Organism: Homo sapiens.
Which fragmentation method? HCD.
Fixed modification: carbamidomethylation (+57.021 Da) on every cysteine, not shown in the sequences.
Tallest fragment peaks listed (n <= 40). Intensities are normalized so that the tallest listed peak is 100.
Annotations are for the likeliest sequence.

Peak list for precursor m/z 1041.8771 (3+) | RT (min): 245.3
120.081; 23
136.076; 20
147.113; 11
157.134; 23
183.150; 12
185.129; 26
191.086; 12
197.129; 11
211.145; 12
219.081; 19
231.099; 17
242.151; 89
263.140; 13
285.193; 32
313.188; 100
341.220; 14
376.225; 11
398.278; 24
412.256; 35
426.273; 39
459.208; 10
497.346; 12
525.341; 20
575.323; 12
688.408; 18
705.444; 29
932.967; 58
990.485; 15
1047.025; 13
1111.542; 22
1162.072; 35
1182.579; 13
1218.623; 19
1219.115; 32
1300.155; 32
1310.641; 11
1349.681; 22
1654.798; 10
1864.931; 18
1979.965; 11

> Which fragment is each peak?
120.08 (imm. F), 136.08 (imm. Y), 147.11 (y1), 157.13 (a2), 183.15 (int(PI-CO)), 185.13 (b2), 211.15 (int(PI)), 231.10 (int(TE)), 242.15 (b3), 263.14 (int(VY)), 285.19 (a4), 313.19 (b4), 341.22 (int(GAIV)), 376.23 (int(IVY)), 398.28 (a5), 426.27 (b5), 459.21 (int(TEID)), 497.35 (a6), 525.34 (b6), 688.41 (b7), 705.44 (y6), 932.97 (y16^2), 990.49 (y17^2), 1047.03 (y18^2), 1111.54 (y9), 1162.07 (y20^2), 1182.58 (y10), 1218.62 (y21^2), 1219.12 (y21^2 13C), 1300.16 (y22^2), 1310.64 (y11), 1349.68 (y23^2), 1654.80 (y14), 1864.93 (y16), 1979.97 (y17)

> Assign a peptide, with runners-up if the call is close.
ALGAIVYITEIDPICALQACMDGFRVVK - near certain, 99%

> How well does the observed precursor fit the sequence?
The expected m/z is 1041.8728, making the error +4.1 ppm.